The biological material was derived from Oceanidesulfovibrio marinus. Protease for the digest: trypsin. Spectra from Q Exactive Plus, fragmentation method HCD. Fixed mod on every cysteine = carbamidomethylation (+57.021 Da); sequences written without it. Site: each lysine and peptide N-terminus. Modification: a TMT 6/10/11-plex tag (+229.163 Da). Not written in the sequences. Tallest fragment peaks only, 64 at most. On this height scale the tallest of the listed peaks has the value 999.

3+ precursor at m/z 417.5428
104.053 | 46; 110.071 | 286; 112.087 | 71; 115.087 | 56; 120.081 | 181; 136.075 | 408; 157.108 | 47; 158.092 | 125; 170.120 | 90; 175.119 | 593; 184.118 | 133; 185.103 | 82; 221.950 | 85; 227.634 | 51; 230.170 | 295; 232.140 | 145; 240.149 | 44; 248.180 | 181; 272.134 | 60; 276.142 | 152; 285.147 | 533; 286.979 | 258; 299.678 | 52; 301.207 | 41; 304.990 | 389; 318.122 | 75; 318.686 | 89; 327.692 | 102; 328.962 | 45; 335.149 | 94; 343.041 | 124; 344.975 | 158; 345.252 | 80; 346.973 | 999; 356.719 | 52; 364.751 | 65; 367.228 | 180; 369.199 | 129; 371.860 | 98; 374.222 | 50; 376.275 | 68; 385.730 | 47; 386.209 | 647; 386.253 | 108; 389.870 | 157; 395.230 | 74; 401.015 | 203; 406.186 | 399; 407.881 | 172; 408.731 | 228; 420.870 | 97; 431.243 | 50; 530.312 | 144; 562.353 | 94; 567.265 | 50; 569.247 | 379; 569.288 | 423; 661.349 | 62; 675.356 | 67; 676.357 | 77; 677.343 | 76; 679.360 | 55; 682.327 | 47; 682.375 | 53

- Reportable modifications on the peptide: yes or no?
  No modifications to list.

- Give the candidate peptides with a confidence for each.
  #1 HSDIYACR - secure, 99%

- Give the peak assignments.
  - 110.071: immonium H
- 112.087: immonium R-NH3
- 136.075: immonium Y
- 157.108: y1-H2O
- 158.092: y1-NH3
- 175.119: y1
- 184.118: b1(2+)
- 227.634: b2(2+)
- 230.170: tag ion
- 276.142: b3-H2O(2+)
- 285.147: b3(2+)
- 318.122: y2-NH3
- 335.149: y2
- 367.228: b1
- 406.186: y3
- 569.247: y4
- 569.288: b3
- 682.327: y5
- 682.375: b4

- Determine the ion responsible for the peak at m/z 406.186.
  mz=406.186; ion=y3; description=the last 3 residues (ACR), charge 1+